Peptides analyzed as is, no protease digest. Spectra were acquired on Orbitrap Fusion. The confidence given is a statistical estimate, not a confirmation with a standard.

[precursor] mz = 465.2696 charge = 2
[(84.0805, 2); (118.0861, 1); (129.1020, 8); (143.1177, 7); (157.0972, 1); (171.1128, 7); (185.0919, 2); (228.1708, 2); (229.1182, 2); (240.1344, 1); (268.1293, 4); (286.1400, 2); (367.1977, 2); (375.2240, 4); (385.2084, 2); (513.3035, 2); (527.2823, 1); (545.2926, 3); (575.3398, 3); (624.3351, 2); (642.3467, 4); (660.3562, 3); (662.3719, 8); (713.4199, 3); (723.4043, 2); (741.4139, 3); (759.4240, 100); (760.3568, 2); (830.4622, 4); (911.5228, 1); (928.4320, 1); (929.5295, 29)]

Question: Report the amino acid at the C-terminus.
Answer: Valine [V].

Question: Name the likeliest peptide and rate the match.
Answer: VAPSTVKEV
Conf.: 0.85
Also possible: PSTVKEVGL [0.15]

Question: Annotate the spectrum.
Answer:
118.0861: y1
375.2240: y3
575.3398: y5
662.3719: y6
759.4240: y7
830.4622: y8
171.1128: b2
229.1182: y2-18
741.4139: y7-18
143.1177: a2
929.5295: precursor
157.0972: internal PS-28
185.0919: internal PS
228.1708: internal VK
268.1293: internal PST-18
286.1400: internal PST
385.2084: internal PSTV
513.3035: internal PSTVK
642.3467: internal PSTVKE
84.0805: Imm-K-17

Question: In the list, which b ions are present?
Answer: b2.